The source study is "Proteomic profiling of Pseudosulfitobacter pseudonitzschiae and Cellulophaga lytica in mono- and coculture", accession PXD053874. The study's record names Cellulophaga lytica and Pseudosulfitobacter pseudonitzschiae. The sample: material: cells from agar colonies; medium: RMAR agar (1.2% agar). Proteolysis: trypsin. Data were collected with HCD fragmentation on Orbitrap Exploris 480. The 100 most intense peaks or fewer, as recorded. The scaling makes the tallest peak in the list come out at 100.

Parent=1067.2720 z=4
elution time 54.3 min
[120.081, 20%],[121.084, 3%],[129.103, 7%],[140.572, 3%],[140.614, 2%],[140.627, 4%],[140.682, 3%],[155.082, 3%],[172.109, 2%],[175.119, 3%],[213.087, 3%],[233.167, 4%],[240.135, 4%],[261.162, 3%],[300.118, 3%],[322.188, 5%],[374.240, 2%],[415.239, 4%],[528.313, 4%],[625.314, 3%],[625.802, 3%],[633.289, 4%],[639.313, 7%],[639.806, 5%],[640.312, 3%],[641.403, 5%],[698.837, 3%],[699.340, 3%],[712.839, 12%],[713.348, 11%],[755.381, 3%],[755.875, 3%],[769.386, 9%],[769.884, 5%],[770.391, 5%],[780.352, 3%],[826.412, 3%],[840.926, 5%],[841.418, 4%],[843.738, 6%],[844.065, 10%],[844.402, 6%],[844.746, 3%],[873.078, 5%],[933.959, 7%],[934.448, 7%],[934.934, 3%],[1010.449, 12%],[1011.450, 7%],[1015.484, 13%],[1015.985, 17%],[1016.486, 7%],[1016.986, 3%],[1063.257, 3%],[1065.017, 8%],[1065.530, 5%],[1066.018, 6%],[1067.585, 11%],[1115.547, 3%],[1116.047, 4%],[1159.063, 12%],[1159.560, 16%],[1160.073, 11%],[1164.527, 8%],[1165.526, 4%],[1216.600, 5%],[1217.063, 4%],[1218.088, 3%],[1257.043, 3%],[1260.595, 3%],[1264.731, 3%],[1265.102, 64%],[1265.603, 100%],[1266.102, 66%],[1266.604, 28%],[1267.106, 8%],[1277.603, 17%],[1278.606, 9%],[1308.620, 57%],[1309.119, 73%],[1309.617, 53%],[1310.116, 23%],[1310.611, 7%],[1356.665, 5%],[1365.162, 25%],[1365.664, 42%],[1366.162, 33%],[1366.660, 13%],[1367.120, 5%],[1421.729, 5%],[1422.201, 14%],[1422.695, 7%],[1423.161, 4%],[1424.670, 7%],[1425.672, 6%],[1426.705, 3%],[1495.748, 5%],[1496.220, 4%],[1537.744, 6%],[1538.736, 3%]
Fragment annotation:
| m/z | ion |
|---|---|
| 175.12 | y1 |
| 322.19 | y2 |
| 840.93 | y14^2+ |
| 933.96 | y15^2+ |
| 1015.48 | y16^2+ |
| 1065.02 | y17^2+ |
| 1115.55 | y18^2+ |
| 1159.06 | y19^2+ |
| 1265.10 | y21^2+ |
| 843.74 | y21^3+ |
| 1308.62 | y22^2+ |
| 1365.16 | y23^2+ |
| 633.29 | b5 |
| 780.35 | b6 |
| 1010.45 | b8 |
| 1164.53 | b10 |
| 1277.60 | b11 |
| 639.31 | b11^2+ |
| 1424.67 | b12 |
| 712.84 | b12^2+ |
| 1537.74 | b13 |
| 769.39 | b13^2+ |
| 1356.67 | y23-17^2+ |
| 240.14 | b2-18 |
| 1260.60 | b11-17 |
| 1422.70 | prec^3+ |
| 155.08 | int PG |
| 213.09 | int PD |
| 233.17 | int LF-28 |
| 261.16 | int LF |
| 300.12 | int SPD |
| 415.24 | int PGLF |
| 641.40 | int PGLFLL |
| 120.08 | Imm-F |
| 121.08 | Imm-F isotope |
| 769.88 | b13^2+ isotope |
| 770.39 | b13^2+ 2nd isotope |
| 844.07 | y21^3+ isotope |
| 844.40 | y21^3+ 2nd isotope |
| 1011.45 | b8 isotope |
| 1015.99 | y16^2+ isotope |
| 1016.49 | y16^2+ 2nd isotope |
| 1016.99 | y16^2+ 3rd isotope |
| 1116.05 | y18^2+ isotope |
| 1159.56 | y19^2+ isotope |
| 1165.53 | b10 isotope |
| 1265.60 | y21^2+ isotope |
| 1266.10 | y21^2+ 2nd isotope |
| 1266.60 | y21^2+ 3rd isotope |
| 1278.61 | b11 isotope |
| 1309.12 | y22^2+ isotope |
| 1309.62 | y22^2+ 2nd isotope |
| 1310.12 | y22^2+ 3rd isotope |
| 1365.66 | y23^2+ isotope |
| 1366.16 | y23^2+ 2nd isotope |
| 1366.66 | y23^2+ 3rd isotope |
| 1425.67 | b12 isotope |
| 1538.74 | b13 isotope |
Sequences that fit:
- KEPDYFTEPGLFLLSPDSTVYWESIQSMPFGRPEFR, 99%
Calculated mass: 4265.0456 Da
Precursor error: +3.1 ppm
Cleavages seen: 17 of 35
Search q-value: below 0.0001